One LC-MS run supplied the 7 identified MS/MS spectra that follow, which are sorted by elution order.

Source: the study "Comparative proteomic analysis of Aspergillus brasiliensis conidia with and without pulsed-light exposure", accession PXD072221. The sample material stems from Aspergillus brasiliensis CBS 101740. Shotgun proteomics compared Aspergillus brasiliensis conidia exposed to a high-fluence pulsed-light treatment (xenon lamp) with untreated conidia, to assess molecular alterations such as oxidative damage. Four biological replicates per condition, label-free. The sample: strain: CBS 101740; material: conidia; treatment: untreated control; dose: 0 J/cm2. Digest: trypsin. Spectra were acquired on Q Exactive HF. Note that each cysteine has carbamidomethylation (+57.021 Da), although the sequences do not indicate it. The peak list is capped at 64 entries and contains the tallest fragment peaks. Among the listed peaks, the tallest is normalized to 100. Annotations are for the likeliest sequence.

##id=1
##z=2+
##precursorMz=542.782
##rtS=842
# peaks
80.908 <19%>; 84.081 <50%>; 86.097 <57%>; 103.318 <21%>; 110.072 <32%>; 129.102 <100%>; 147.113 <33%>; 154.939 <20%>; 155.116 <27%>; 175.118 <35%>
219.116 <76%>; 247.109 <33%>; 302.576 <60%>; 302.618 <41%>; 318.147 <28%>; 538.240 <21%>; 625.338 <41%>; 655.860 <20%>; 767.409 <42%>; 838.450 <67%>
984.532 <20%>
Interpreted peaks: 175.118 y1 +R, 625.338 y6, 767.409 y8 +AA, 838.450 y9 +A, 247.109 b2 +M(+15.99)V, 318.147 b3 +A, 219.116 a2
Rank 1: M(+15.99)VAAAPNPAAR [0.90]
Chemical formula: C45H77N15O14S | Monoisotopic mass: 1083.5495 Da | Share of listed intensity explained: 38% | Species: Aspergillus brasiliensis

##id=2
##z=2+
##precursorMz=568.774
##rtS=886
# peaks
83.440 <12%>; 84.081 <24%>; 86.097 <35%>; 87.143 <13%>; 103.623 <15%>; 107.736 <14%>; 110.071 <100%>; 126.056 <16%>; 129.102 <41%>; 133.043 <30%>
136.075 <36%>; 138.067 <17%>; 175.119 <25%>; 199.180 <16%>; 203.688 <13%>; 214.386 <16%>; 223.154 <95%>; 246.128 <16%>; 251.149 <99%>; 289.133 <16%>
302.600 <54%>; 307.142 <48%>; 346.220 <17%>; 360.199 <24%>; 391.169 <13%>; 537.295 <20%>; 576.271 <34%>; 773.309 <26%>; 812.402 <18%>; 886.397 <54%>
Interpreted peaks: 307.142 y2 +CK, 773.309 y6, 886.397 y7 +I, 251.149 b2 +HL, 129.102 y1-H2O, 289.133 y2-H2O, 346.220 b3-H2O, 812.402 b7-H2O, 223.154 a2, 84.081 K-NH3 immonium, 86.097 L/I immonium, 110.071 H immonium, 133.043 C(cam) immonium, 136.075 Y immonium
Rank 1: HLISESYCK [0.90]
Chemical formula: C49H77N13O16S | Monoisotopic mass: 1135.5332 Da | Share of listed intensity explained: 67% | Species: Aspergillus brasiliensis

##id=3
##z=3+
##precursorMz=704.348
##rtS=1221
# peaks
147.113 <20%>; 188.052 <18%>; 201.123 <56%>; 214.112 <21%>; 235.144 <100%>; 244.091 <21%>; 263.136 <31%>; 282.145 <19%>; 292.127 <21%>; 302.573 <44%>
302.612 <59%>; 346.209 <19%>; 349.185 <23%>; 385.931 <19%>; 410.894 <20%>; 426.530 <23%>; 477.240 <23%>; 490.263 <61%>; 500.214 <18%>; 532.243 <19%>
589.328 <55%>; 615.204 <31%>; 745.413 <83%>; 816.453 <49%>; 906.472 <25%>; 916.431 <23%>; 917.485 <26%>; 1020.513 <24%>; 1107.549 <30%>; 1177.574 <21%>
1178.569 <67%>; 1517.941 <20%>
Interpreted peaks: 147.113 y1 +K, 346.209 y3 +AQ, 490.263 y5 +GS, 589.328 y6 +V, 745.413 y8 +GV, 816.453 y9 +A, 263.136 b2 +VY, 916.431 y18-NH3^2, 235.144 a2, 244.091 int QD, 292.127 int YQ
Rank 1: VYQDKSTQDETAGVVGSAQK [0.90]
Chemical formula: C88H143N25O35 | Monoisotopic mass: 2110.0178 Da | Share of listed intensity explained: 44% | Species: Aspergillus brasiliensis

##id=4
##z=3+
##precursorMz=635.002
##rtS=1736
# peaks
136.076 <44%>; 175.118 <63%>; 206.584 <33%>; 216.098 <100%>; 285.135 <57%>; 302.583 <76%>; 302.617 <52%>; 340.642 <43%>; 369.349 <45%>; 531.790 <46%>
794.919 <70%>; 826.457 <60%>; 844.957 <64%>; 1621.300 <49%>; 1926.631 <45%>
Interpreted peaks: 175.118 y1 +R, 826.457 y7, 531.790 y9^2 +HV, 794.919 y13^2, 216.098 b2 +SQ, 285.135 int FH
Rank 1: SQVELFHHVLHSNTVR [0.90]
Chemical formula: C84H131N27O24 | Monoisotopic mass: 1901.9860 Da | Share of listed intensity explained: 47% | Species: Aspergillus brasiliensis

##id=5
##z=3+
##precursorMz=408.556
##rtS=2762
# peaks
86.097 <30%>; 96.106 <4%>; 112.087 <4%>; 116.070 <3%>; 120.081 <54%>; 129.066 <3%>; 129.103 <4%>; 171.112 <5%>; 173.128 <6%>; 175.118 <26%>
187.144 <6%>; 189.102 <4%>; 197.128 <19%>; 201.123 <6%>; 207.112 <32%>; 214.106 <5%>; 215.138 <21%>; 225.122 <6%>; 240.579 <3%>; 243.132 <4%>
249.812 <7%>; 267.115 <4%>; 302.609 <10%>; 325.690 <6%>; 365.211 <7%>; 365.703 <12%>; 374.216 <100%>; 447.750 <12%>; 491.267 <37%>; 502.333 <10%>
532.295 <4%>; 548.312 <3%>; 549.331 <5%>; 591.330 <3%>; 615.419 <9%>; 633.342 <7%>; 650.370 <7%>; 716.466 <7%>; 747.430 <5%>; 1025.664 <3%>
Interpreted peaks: 175.118 y1 +R, 549.331 y4 +AFR, 650.370 y5 +T, 325.690 y5^2, 747.430 y6 +P, 374.216 y6^2, 447.750 y7^2 +F, 491.267 y8^2 +S, 243.132 b2 +EL, 532.295 y4-NH3, 633.342 y5-NH3, 365.211 y6-H2O^2, 365.703 y6-NH3^2, 225.122 b2-H2O, 215.138 a2, 173.128 int LS-CO, 201.123 int LS, 86.097 L/I immonium, 112.087 R-NH3 immonium, 120.081 F immonium
Rank 1: ELSFPTAFRR [0.99]
Chemical formula: C56H86N16O15 | Monoisotopic mass: 1222.6459 Da | Share of listed intensity explained: 71% | Species: Aspergillus brasiliensis

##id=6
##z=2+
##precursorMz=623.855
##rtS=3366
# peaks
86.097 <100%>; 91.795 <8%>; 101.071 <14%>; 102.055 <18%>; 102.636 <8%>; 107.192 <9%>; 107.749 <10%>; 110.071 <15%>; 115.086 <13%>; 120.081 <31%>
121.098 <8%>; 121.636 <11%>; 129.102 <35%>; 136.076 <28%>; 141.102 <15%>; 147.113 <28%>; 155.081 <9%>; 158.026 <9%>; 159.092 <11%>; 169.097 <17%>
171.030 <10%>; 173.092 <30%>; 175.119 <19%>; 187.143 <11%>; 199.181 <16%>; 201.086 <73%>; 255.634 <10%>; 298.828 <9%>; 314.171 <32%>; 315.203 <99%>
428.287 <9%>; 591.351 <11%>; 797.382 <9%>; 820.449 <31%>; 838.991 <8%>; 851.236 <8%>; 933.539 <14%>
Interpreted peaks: 147.113 y1 +K, 315.203 y3 +PA, 428.287 y4 +L, 591.351 y5 +Y, 820.449 y7 +TQ, 933.539 y8 +L, 201.086 b2 +AE, 314.171 b3 +I, 129.102 y1-H2O, 173.092 a2, 141.102 int PA-CO, 169.097 int PA, 86.097 L/I immonium, 101.071 Q immonium, 102.055 E immonium, 136.076 Y immonium
Rank 1: AEILTQYLPAK [0.99]
Chemical formula: C58H95N13O17 | Monoisotopic mass: 1245.6969 Da | Share of listed intensity explained: 70% | Species: Aspergillus brasiliensis

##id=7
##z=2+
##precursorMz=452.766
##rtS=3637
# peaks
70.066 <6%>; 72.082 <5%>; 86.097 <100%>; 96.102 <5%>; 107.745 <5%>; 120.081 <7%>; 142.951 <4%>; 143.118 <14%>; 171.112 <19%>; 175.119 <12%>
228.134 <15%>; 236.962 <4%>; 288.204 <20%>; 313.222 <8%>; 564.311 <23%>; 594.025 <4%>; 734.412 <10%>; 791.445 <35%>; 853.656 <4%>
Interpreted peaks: 175.119 y1 +R, 288.204 y2 +L, 564.311 y4 +FE, 734.412 y6 +GL, 791.445 y7 +G, 171.112 b2 +LG, 228.134 b3 +G, 143.118 a2, 86.097 L/I immonium, 120.081 F immonium
Rank 1: LGGLFELR [0.99]
Chemical formula: C42H69N11O11 | Monoisotopic mass: 903.5178 Da | Share of listed intensity explained: 85% | Species: Aspergillus brasiliensis